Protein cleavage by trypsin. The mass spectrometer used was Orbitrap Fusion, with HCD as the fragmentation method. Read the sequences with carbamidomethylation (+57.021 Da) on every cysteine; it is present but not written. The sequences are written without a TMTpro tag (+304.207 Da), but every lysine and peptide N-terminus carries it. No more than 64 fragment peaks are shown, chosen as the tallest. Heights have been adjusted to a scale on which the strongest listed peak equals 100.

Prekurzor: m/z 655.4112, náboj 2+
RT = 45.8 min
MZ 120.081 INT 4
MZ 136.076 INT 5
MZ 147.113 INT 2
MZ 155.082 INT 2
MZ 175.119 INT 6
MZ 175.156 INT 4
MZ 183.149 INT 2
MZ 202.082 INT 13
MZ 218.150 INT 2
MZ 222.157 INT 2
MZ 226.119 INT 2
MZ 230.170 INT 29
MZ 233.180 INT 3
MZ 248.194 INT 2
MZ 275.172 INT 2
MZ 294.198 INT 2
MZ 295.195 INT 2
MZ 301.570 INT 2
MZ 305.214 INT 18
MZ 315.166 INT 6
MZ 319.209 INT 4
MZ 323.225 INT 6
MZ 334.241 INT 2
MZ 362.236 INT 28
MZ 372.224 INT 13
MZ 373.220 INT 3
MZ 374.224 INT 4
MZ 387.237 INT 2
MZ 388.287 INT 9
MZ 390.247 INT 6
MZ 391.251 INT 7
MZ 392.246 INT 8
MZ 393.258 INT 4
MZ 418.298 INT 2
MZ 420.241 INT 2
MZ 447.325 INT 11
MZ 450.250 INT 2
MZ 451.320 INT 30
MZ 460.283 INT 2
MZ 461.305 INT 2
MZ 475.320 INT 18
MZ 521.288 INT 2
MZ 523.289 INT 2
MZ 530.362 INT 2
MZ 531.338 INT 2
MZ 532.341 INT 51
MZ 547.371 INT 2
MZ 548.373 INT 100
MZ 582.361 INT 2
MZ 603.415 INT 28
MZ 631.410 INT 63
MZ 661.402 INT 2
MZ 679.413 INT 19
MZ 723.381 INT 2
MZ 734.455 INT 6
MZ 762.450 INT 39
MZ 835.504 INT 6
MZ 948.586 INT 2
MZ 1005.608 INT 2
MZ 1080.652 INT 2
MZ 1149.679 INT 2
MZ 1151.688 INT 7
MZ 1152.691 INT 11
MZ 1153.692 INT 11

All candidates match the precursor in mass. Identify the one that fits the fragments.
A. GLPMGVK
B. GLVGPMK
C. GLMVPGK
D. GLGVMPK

D fits best.

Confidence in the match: 0.99
Fragment annotation: 451.320 (y1); 548.373 (y2); 679.413 (y3); 835.504 (y5); 948.586 (y6); 362.236 (b1); 475.320 (b2); 532.341 (b3); 631.410 (b4); 762.450 (b5); 530.362 (y2-H2O); 661.402 (y3-H2O); 334.241 (a1); 447.325 (a2); 603.415 (a4); 734.455 (a5); 305.214 (tag ion)